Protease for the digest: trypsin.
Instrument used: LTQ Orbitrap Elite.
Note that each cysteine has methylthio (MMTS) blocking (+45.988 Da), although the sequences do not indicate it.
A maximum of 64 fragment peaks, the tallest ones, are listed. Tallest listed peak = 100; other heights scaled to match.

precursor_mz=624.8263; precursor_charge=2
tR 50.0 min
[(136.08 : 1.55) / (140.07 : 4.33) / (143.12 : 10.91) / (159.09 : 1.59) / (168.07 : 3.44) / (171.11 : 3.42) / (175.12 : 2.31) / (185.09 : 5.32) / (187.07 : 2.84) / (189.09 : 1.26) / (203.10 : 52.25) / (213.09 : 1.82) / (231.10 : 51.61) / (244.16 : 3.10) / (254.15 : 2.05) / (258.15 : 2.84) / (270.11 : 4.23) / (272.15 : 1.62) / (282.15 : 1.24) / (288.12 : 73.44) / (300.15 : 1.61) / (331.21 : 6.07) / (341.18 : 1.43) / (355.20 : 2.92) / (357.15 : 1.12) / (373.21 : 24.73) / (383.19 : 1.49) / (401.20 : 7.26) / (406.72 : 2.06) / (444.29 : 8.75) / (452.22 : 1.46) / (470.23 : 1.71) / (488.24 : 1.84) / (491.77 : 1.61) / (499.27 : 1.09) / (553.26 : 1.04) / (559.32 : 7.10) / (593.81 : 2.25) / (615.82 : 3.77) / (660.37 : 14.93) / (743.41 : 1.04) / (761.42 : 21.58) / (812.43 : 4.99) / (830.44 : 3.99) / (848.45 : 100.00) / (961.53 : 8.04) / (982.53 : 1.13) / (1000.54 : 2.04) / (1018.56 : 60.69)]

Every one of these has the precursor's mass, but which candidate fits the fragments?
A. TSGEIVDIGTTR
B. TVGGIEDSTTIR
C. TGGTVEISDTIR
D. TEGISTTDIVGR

It is D, TEGISTTDIVGR.

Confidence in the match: 0.99
Annotated peaks:
- y1, 175.12
- y3, 331.21
- y4, 444.29
- y5, 559.32
- y6, 660.37
- y7, 761.42
- y8, 848.45
- y9, 961.53
- y10, 1018.56
- b2, 231.10
- b3, 288.12
- b4, 401.20
- b5, 488.24
- y7-H2O, 743.41
- y8-H2O, 830.44
- y10-H2O, 1000.54
- b3-H2O, 270.11
- b4-H2O, 383.19
- b5-H2O, 470.23
- a2, 203.10
- a4, 373.21
- precursor-H2O++, 615.82
- internal EG, 187.07
- internal ST, 189.09
- internal GIS, 258.15